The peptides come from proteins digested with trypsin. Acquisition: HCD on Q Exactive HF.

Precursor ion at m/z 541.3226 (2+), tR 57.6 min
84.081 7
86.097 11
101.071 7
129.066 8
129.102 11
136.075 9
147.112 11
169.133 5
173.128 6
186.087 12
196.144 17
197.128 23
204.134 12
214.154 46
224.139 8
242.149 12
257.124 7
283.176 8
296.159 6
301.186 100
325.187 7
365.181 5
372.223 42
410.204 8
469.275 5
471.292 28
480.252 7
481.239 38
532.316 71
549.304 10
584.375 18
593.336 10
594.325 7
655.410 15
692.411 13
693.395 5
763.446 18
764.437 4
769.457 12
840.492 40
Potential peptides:
1. QIANAIVAPGK, probability 0.99
PTMs: none | Elemental formula: C48H84N14O14 | Measured neutral mass: 1080.631 Da
Peak assignments:
mz,ion
301.186,y3
532.316,precursor-H2O++
214.154,a2
372.223,y4
840.492,y9
481.239,b5-NH3
471.292,y5
763.446,b8-H2O
584.375,y6
655.410,y7
692.411,b7-H2O
186.087,int. AN
204.134,y2
769.457,y8
242.149,b2
147.112,y1
129.102,y1-H2O
86.097,Imm-L/I
593.336,b6-H2O
410.204,b4-NH3
283.176,y3-H2O
224.139,b2-H2O
84.081,Imm-K-NH3
594.325,b6-NH3
325.187,int. VAPG
480.252,b5-H2O
101.071,a1
257.124,int. ANA
296.159,b3-NH3
693.395,b7-NH3